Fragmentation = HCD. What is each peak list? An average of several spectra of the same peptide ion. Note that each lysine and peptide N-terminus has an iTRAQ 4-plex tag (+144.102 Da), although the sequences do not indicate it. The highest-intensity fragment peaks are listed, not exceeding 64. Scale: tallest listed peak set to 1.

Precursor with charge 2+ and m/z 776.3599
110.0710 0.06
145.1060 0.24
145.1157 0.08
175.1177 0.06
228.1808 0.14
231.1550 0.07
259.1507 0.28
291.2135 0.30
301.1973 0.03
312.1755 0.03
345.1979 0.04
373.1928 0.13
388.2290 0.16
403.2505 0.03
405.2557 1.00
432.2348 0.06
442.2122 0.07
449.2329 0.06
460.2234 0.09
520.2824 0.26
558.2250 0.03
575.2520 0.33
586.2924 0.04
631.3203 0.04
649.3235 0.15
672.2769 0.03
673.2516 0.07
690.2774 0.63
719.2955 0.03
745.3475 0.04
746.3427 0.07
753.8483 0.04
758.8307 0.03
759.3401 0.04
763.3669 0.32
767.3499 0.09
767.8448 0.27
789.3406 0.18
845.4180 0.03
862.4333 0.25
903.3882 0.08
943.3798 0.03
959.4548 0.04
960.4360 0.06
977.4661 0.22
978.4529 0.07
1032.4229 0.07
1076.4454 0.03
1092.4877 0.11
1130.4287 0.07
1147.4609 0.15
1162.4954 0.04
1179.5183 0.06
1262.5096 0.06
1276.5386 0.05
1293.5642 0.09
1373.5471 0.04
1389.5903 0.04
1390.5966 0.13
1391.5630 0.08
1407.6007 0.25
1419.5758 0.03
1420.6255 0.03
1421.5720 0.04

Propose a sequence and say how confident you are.
NNSDDVNEDNK - firm

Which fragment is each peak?
405.26: y2, 690.28: b5, 575.25: b4, 763.37: y5, 291.21: y1, 259.15: b1, 767.84: precursor-NH3^2+, 520.28: y3, 862.43: y6, 145.11: cleaved tag, 977.47: y7, 789.34: b6, 388.23: y2-NH3, 649.32: y4, 1147.46: b9, 373.19: b2, 1092.49: y8, 767.35: precursor-H2O^2+, 460.22: b3, 1293.56: y10, 903.39: b7, 673.25: b5-NH3, 1032.42: b8, 442.21: b3-H2O, 746.34: y5-NH3, 978.45: y7 isotope, 231.16: a1, 1130.43: b9-NH3, 432.23: a3, 1179.52: y9, 960.44: y7-NH3, 1276.54: y10-NH3, 631.32: y4-H2O, 959.45: y7-H2O, 1162.50: y9-NH3, 345.20: a2, 558.23: b4-NH3

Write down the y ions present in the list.
y1, y2, y3, y4, y5, y6, y7, y8, y9 and y10.

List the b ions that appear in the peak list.
b1, b2, b3, b4, b5, b6, b7, b8 and b9.

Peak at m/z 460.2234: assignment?
You are looking at b3 at m/z 460.2234, which corresponds to the first 3 residues (NNS), charge 1+.